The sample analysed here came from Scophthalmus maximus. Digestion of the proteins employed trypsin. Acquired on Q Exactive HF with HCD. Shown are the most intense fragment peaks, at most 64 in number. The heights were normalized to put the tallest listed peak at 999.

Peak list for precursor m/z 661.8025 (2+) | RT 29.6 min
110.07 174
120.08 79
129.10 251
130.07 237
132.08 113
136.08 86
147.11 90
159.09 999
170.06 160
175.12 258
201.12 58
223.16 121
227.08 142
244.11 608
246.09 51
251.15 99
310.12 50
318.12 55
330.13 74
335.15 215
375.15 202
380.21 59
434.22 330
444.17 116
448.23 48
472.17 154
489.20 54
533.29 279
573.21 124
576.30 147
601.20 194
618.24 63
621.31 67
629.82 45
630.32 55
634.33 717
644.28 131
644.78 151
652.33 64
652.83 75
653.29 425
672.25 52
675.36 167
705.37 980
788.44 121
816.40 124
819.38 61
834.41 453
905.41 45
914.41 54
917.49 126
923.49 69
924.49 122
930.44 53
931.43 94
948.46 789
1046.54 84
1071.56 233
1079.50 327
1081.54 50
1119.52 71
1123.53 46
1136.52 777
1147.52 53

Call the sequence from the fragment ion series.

The 2+ precursor at m/z 661.8025 corresponds to a neutral mass of 1321.590 Da.

Beginning at water plus a proton (19.018), read the y ions from the C-terminus:
y1 175.12: +156.10 = R
y2 335.15: +160.03 = C(+57.02)
y3 434.22: +99.07 = V
y4 533.29: +99.07 = V
y5 634.33: +101.04 = T
y6 705.37: +71.04 = A
y7 834.41: +129.04 = E
y8 948.46: +114.05 = N
y9 1079.50: +131.04 = M
y10 1136.52: +57.02 = G
Whole peptide (MH+) minus the last y ion: 186.08 = W

From a start of one proton (1.007), the b ions read from the N-terminal end:
b2 244.11: +243.10 = a gap that may be D + K, or D + Q, or E + N, or G + W (this step gives no order)
b3 375.15: +131.04 = M
b4 489.20: +114.05 = N
b5 618.24: +129.04 = E

The match is the peptide WGMNEATVVC(cam)R. Its calculated mass is 1321.591 Da.

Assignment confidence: 99%
What each peak is:
175.12: y1
335.15: y2
434.22: y3
533.29: y4
634.33: y5
705.37: y6
834.41: y7
948.46: y8
1079.50: y9
1136.52: y10
244.11: b2
375.15: b3
489.20: b4
618.24: b5
318.12: y2-NH3
816.40: y7-H2O
930.44: y8-H2O
931.43: y8-NH3
472.17: b4-NH3
601.20: b5-NH3
672.25: b6-NH3
653.29: precursor-NH3²⁺
201.12: int TV
246.09: int MN
159.09: imm W